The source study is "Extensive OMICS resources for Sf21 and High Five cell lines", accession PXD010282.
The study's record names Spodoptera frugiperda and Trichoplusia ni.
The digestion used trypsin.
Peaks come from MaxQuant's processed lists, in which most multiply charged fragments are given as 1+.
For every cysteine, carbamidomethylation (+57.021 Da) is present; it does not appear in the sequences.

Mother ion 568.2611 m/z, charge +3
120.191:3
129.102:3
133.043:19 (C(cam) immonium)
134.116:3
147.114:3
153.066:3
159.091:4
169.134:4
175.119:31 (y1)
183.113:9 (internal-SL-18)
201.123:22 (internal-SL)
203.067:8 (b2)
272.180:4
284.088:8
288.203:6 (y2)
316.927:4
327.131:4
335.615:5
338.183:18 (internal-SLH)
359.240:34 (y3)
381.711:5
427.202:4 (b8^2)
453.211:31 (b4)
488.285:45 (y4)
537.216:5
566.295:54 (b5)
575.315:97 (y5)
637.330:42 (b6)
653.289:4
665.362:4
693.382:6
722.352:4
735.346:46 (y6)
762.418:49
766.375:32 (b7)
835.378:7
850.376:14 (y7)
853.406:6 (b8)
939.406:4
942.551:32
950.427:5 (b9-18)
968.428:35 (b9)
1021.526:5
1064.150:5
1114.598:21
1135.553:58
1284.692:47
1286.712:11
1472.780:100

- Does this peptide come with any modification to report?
  No, there is none to report.

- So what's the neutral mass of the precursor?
  (m/z − 1.00728) × 3 = 1701.761 Da.

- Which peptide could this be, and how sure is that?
  DSLHLAESDCSEAIR (secure, 99%)

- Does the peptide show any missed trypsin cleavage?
  Count: 0.